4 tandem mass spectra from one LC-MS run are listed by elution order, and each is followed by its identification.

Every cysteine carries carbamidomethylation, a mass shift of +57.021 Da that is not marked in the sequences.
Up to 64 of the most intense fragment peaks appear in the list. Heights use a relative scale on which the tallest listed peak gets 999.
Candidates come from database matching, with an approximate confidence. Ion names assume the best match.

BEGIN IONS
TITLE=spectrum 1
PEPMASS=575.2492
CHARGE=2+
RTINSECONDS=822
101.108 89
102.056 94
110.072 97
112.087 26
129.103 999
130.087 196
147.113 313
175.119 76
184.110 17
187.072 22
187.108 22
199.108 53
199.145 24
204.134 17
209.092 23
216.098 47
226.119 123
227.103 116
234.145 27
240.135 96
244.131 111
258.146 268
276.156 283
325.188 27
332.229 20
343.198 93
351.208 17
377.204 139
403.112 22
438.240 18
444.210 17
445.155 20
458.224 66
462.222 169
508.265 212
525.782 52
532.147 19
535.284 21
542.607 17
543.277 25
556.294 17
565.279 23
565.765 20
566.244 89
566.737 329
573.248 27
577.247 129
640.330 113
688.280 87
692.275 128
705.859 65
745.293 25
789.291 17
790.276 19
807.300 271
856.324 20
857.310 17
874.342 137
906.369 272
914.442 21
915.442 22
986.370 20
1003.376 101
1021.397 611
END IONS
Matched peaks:
ion	m/z
a1	101.108
E immonium	102.056
y1-H2O	129.103
y1-NH3	130.087
y1	147.113
GE internal	187.072
b2-H2O	226.119
b2-NH3	227.103
b2	244.131
y2-H2O	258.146
y2	276.156
b3-H2O	325.188
b3	343.198
DDDG internal	403.112
y4-H2O	444.210
DVDD internal	445.155
b4	458.224
y4	462.222
precursor-H2O^2+	566.244
precursor-NH3^2+	566.737
b5	573.248
y5	577.247
b6	688.280
y6	692.275
b7	745.293
y7-H2O	789.291
y7-NH3	790.276
y7	807.300
b8-H2O	856.324
b8-NH3	857.310
b8	874.342
y8	906.369
b9	1003.376
y9	1021.397
Match: KDVDDDGEEK - 99%
From protein: ATP-binding cassette sub-family F member 1 (ABCF1, Q8NE71)

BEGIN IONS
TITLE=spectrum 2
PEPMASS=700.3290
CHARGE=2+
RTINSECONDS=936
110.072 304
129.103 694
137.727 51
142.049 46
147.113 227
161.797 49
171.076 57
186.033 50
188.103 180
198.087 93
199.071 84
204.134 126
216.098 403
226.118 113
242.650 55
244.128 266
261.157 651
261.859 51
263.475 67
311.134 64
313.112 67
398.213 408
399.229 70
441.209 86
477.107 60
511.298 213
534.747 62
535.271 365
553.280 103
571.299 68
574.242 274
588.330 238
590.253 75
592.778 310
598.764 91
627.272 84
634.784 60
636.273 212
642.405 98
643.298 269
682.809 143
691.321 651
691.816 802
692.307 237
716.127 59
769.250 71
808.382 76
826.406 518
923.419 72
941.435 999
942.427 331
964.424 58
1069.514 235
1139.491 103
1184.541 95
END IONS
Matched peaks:
ion	m/z
H immonium	110.072
y1-H2O	129.103
y1	147.113
a2	188.103
b2-H2O	198.087
b2-NH3	199.071
y2	204.134
b2	216.098
y3-NH3	244.128
y3	261.157
b3-H2O	313.112
y4	398.213
b4-H2O	441.209
y5	511.298
y10^2+	535.271
b5	574.242
b11-NH3^2+	590.253
y11^2+	592.778
b11^2+	598.764
b12^2+	627.272
y12-NH3^2+	634.784
y12^2+	643.298
precursor-H2O^2+	691.321
precursor-NH3^2+	691.816
y8-H2O	808.382
y8	826.406
y9-H2O	923.419
y9	941.435
y10	1069.514
b10	1139.491
y11	1184.541
Match: NTDKN[Deamidated]GEELHGGK - 99%
From protein: Vacuolar protein sorting-associated protein 35 (VPS35, Q96QK1)

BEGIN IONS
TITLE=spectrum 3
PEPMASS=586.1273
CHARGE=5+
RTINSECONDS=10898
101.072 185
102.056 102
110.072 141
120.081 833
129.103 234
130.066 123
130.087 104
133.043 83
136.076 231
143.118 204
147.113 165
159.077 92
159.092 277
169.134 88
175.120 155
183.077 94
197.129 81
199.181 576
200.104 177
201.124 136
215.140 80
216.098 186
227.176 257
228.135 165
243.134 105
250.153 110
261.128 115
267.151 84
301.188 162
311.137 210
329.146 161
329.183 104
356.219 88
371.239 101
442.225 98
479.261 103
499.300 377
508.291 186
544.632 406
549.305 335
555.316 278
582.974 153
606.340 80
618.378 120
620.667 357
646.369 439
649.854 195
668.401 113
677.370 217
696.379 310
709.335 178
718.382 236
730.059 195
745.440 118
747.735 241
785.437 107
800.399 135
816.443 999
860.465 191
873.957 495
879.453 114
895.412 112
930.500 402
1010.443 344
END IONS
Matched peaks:
ion	m/z
Q immonium	101.072
E immonium	102.056
H immonium	110.072
Y immonium	136.076
TG internal	159.077
PV-CO internal	169.134
y1	175.120
PV internal	197.129
a2	199.181
AQ internal	200.104
LE-CO internal	215.140
TGG internal	216.098
b2	227.176
GGI internal	228.135
LE internal	243.134
EAQ-H2O internal	311.137
EAQ internal	329.146
TGGI internal	329.183
b3	356.219
y12^3+	479.261
y4	508.291
y14^3+	544.632
b5	555.316
y15^3+	582.974
y10^2+	606.340
y16^3+	620.667
y11^2+	649.854
b6	668.401
y18^3+	677.370
y19^3+	696.379
y12^2+	718.382
y20^3+	730.059
y14^2+	816.443
y15^2+	873.957
y16^2+	930.500
Match: LLEAQIATGGIIDPVHSHRVPVDVAYR - 99%
From protein: Epiplakin (EPPK1, P58107)

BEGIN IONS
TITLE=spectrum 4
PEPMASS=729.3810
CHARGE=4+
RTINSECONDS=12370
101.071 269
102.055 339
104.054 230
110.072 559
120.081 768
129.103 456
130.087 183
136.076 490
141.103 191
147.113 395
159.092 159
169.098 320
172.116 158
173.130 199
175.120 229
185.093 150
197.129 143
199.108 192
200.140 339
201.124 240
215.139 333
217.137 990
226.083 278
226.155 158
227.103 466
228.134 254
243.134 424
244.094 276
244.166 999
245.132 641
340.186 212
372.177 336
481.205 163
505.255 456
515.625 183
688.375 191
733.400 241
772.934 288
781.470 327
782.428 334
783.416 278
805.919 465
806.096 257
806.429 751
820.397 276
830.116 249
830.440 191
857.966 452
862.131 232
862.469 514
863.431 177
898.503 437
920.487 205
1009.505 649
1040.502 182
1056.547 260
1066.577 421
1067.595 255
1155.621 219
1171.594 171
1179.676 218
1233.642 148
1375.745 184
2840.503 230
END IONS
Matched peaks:
ion	m/z
a1	102.055
M immonium	104.054
H immonium	110.072
F immonium	120.081
y1-H2O	129.103
y1-NH3	130.087
y1	147.113
b2-H2O	226.083
y2-H2O	226.155
b2	244.094
y2	244.166
b5-H2O	481.205
y14^3+	515.625
y20^3+	733.400
y14^2+	772.934
y7	781.470
y21^3+	782.428
y22^3+	806.096
b23^3+	820.397
y24^3+	862.131
y24^3+ isotope	862.469
Match: ENSPAAFPDREGVPPTALFHPMPVLPK - 90%
From protein: RNA polymerase II subunit A C-terminal domain phosphatase (CTDP1, Q9Y5B0)

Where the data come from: Sample origin: Homo sapiens. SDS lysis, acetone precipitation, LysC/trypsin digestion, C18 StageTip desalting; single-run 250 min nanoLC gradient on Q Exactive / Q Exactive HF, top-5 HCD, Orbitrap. Experimental condition: material: cell line; strain: IGROV1. Digestion: trypsin. The method of fragmentation was HCD.